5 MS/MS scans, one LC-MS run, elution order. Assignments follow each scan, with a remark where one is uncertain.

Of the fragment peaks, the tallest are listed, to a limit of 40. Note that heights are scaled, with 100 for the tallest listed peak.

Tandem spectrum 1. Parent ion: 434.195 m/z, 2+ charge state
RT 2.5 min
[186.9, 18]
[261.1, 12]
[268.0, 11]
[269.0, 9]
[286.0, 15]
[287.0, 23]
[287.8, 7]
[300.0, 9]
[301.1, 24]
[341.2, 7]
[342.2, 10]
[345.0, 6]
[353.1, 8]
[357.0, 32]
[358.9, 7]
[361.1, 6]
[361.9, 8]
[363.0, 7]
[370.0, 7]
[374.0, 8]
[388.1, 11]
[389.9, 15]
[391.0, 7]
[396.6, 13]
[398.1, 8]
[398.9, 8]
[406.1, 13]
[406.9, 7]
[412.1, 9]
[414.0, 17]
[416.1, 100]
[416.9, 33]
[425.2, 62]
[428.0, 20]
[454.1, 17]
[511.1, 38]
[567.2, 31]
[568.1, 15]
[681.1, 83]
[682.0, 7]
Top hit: unidentified

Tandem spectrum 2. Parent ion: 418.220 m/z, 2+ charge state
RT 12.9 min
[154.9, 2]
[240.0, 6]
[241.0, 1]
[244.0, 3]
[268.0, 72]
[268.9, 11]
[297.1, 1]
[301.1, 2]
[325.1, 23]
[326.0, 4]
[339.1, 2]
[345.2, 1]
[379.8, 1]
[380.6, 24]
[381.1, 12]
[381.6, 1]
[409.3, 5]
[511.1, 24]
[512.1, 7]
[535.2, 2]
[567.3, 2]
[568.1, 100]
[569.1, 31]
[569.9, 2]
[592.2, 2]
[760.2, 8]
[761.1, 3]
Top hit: unknown

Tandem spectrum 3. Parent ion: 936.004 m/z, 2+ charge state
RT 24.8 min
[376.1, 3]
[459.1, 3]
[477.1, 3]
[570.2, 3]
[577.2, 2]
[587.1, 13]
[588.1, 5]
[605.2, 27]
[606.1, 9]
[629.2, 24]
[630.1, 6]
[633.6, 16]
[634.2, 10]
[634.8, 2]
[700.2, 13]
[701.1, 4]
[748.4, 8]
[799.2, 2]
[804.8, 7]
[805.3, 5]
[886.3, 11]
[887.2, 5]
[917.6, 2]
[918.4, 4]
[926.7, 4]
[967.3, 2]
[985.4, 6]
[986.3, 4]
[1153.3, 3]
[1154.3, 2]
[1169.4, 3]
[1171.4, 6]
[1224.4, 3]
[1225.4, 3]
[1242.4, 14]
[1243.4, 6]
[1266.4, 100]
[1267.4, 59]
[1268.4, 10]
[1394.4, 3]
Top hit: none found

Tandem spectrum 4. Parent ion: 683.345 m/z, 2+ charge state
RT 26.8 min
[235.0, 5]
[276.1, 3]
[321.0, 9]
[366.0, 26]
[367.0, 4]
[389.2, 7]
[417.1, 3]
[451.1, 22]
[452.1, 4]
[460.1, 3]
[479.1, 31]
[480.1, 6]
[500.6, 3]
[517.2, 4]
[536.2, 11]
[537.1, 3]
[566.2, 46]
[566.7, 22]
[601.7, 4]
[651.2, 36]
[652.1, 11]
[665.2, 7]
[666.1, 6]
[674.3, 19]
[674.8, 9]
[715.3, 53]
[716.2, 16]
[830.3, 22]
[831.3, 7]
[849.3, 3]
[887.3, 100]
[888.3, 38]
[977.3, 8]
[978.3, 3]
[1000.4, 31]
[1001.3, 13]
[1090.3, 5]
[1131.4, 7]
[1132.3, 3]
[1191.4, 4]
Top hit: no reliable match

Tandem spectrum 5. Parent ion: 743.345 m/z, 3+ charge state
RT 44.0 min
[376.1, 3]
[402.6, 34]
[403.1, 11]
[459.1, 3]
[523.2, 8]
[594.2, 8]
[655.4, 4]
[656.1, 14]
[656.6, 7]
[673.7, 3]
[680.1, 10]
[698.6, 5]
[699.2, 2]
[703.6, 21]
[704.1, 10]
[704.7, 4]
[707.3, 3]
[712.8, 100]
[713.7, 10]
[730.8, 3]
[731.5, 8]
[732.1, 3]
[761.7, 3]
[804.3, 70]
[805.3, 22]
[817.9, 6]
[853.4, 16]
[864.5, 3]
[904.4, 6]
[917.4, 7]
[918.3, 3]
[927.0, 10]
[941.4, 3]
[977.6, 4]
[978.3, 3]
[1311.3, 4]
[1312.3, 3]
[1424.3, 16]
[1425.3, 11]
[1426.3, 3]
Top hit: unidentified

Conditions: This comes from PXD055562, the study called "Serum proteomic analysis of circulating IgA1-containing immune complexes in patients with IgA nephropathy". Organism(s): Homo sapiens. The study asks which serum proteins travel with IgA1 in circulating immune complexes in IgA nephropathy. Serum IgA1 from patients and healthy controls was purified and separated by size exclusion chromatography into three molecular forms: immune complexes, polymeric IgA1 and monomeric IgA1. Each form was proteolytically digested and its proteome profiled by LC-MS. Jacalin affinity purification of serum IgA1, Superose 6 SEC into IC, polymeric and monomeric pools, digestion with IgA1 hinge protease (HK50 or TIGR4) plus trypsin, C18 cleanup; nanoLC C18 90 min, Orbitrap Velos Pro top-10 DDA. The digesting enzyme was trypsin. The mass spectrometer used for acquisition was LTQ Orbitrap Velos. Fragment tolerance: 0.5 m/z.